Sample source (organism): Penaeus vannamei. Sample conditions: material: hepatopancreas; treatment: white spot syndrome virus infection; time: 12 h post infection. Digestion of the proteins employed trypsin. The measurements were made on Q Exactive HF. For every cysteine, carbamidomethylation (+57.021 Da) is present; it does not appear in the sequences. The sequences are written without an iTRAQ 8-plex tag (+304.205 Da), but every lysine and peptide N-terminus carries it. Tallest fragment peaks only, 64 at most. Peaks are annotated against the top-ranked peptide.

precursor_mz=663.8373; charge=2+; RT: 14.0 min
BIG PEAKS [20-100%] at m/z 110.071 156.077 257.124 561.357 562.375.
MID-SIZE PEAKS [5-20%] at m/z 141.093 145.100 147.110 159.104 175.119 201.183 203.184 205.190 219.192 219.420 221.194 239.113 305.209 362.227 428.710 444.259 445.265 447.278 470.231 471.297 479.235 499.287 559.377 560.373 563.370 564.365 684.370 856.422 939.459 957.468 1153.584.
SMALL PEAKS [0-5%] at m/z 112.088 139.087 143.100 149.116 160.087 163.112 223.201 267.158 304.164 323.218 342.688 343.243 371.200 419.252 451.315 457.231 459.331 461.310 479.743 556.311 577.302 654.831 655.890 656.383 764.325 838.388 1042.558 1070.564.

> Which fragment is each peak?
110.071 (imm(H)) | 156.077 (y1) | 239.113 (y2-18) | 257.124 (y2) | 305.209 (cleaved tag) | 342.688 (b5(2+)) | 362.227 (b1) | 371.200 (b6(2+)) | 428.710 (b7(2+)) | 470.231 (b8-18(2+)) | 471.297 (a2) | 479.235 (b8(2+)) | 499.287 (b2) | 556.311 (b3) | 577.302 (b10-18(2+)) | 654.831 (precursor-18(2+)) | 684.370 (b5) | 856.422 (b7) | 939.459 (b8-18) | 957.468 (b8) | 1042.558 (a9) | 1070.564 (b9) | 1153.584 (b10-18)

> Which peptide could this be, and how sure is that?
{"GHGGAGDTLTH": 0.99}

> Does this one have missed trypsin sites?
There are none.

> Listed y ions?
y1 and y2.

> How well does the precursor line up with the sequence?
The deviation from the calculated m/z of 663.8388 is -2.3 ppm.

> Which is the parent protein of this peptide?
Alpha-amylase (A0A076L7X4), residues 324 to 334; it is shared, with other genes numbering 1.